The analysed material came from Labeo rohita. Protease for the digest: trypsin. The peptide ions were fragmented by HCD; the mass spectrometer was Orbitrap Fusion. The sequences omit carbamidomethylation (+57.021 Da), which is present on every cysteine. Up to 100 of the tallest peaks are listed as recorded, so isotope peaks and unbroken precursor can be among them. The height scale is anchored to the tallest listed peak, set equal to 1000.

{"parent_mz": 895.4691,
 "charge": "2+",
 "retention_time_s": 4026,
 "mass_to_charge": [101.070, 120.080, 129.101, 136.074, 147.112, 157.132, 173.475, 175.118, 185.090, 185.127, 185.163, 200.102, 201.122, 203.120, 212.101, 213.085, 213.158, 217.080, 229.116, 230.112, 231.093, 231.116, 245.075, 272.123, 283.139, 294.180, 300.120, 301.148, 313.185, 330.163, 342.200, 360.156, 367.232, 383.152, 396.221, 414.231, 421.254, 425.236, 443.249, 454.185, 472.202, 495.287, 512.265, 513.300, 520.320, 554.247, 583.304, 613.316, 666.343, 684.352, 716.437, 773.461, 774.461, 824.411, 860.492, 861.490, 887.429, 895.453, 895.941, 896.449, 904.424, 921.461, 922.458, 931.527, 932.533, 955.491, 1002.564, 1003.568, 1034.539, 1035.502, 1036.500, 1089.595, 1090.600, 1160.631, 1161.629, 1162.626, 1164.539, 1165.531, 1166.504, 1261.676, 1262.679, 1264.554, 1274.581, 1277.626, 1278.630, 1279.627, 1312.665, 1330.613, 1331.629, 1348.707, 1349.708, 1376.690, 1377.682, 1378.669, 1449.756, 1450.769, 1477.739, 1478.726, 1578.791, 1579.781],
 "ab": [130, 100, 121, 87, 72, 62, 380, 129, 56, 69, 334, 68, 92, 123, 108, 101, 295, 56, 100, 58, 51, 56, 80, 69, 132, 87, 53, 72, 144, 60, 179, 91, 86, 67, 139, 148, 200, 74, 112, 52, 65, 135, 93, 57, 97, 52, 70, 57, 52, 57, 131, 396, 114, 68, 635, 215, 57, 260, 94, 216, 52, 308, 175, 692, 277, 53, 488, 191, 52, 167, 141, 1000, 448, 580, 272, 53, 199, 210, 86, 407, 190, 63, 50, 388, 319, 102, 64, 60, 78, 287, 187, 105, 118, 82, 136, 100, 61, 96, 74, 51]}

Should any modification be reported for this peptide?
No.

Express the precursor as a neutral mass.
The expression (m/z − 1.00728) × 2 evaluates to 1788.924 Da.

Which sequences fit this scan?
* LAQTVIENPNSLSEFK (prob. 0.99)

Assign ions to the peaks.
y11 at 1277.626, y11 isotope at 1278.630, y8 at 921.461, y10 at 1164.539, y8 isotope at 922.458, y9 at 1035.502, b4 at 414.231, b3 at 313.185, y9 isotope at 1036.500, b4-H2O at 396.221, b5-H2O at 495.287, imm Q at 101.070, y1-H2O at 129.101, y12 at 1376.690, y11 2nd isotope at 1279.627, imm F at 120.080, b14-H2O at 1478.726, y2 at 294.180, y1 at 147.112, b2 at 185.127, y7 at 824.411, a2 at 157.132, y13 at 1477.739, b5 at 513.300, y8-NH3 at 904.424
Probable second peptide in the scan: LVETSTASAASGPVVFVR [z=2] - y1 at 175.118, b2 at 213.158, b3 at 342.200, y3 at 421.254, b4 at 443.249, y4 at 520.320, y6 at 716.437, y7 at 773.461, y8 at 860.492, y9 at 931.527, y10 at 1002.564, y11 at 1089.595, y12 at 1160.631, y13 at 1261.676, y14 at 1348.707, y15 at 1449.756, y16 at 1578.791